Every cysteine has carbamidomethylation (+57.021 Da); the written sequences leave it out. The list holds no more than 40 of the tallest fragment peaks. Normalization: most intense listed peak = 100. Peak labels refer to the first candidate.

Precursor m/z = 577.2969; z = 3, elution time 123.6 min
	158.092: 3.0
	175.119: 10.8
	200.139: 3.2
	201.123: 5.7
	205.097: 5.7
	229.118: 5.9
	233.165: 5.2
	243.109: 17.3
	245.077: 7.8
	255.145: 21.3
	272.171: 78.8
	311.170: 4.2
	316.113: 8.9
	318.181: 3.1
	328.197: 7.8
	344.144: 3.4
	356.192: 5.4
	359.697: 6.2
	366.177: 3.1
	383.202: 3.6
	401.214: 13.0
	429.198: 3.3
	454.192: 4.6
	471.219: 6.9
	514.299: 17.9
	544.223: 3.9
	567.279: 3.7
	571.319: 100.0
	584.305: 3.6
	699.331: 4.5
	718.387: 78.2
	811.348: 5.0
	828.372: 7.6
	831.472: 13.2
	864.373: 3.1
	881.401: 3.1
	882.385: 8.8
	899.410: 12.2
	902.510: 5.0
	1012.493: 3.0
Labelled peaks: y1 at 175.119 | y2 at 272.171 | y3 at 401.214 | y4 at 514.299 | y5 at 571.319 | y6 at 718.387 | y6++ at 359.697 | y7 at 831.472 | y8 at 902.510 | b3 at 243.109 | b4 at 356.192 | b5 at 471.219 | b6 at 584.305 | b7 at 699.331 | b8 at 828.372 | b9 at 899.410 | b10 at 1012.493 | y1-NH3 at 158.092 | y2-NH3 at 255.145 | y3-H2O at 383.202 | b5-NH3 at 454.192 | b6-NH3 at 567.279 | b8-NH3 at 811.348 | b9-H2O at 881.401 | b9-NH3 at 882.385 | a4 at 328.197 | internal ID-CO at 201.123 | internal FG at 205.097 | internal ID at 229.118 | internal DE at 245.077 | internal DEA at 316.113 | internal LFG at 318.181 | internal DLD at 344.144 | internal LDEA at 429.198
Top hit: AGNIDLDEALFGLEPR - high
Monoisotopic mass: 1728.8683 Da | Bonds covered: 13 of 15 | Source protein: Large ribosomal subunit protein uL4 (rplD, Q5LLU7) | Taxon: Ruegeria pomeroyi | Neutral mass: 1728.869 Da | Residues whose order the peaks leave open: A1-N3

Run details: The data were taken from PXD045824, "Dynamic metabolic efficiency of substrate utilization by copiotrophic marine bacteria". Organisms in this study: Alteromonas macleodii and Ruegeria pomeroyi DSS-3. Protease: trypsin. The instrument used was Orbitrap Fusion.